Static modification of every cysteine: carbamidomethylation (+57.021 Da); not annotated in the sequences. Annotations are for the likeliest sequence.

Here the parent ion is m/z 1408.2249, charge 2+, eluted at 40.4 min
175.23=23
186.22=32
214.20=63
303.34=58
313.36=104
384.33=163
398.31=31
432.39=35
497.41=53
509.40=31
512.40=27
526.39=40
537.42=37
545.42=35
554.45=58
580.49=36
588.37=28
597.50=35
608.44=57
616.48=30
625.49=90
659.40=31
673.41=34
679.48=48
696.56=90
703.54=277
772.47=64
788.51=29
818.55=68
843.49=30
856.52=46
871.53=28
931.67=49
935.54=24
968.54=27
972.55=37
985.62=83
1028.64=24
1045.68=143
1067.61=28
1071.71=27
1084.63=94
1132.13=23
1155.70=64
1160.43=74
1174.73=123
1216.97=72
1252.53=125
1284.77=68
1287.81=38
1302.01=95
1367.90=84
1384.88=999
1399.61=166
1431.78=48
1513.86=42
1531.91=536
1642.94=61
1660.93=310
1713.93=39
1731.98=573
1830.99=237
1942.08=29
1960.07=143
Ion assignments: {"175.23": "y1 +R", "303.34": "y2 +K", "432.39": "y3 +E", "545.42": "y4 +L", "616.48": "y5 +A", "703.54": "y6 +S", "818.55": "y7 +D", "931.67": "y8 +L", "1045.68": "y9 +N", "1174.73": "y10 +E", "1287.81": "y11 +I", "1384.88": "y12 +P", "1531.91": "y13 +F", "1660.93": "y14 +E", "1731.98": "y15 +A", "1830.99": "y16 +V", "1960.07": "y17 +E", "1216.97": "y22^2+", "1252.53": "y23^2+ +A", "1302.01": "y24^2+ +V", "214.20": "b2 +NV", "313.36": "b3 +V", "384.33": "b4 +A", "497.41": "b5 +L", "554.45": "b6 +G", "625.49": "b7 +A", "696.56": "b8 +A", "856.52": "b9 +C", "985.62": "b10 +E", "1084.63": "b11 +V", "1155.70": "b12 +A", "1284.77": "b13 +E", "1431.78": "b14 +F", "1028.64": "y9-17", "1367.90": "y12-17", "1513.86": "y13-18", "1642.94": "y14-18", "1713.93": "y15-18", "1942.08": "y17-18", "537.42": "b6-17", "608.44": "b7-17", "679.48": "b8-17", "968.54": "b10-17", "1067.61": "b11-17", "186.22": "a2", "526.39": "a6", "597.50": "a7", "1399.61": "parent-18^2+"}
ID: NVVALGAACEVAEFPIENLDSALEKR
Chance of being right: 0.99
PTMs: only the fixed ones
Formula: C122H199N33O41S
Calculated mass: 2814.4222 Da
Backbone bonds with an ion: 24 of 25
Observed mass: 2814.435 Da

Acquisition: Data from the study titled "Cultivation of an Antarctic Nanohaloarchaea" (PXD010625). Proteolysis: trypsin. Run on Orbitrap Fusion Lumos. Fragment masses are of low resolution, good to about 0.5 m/z.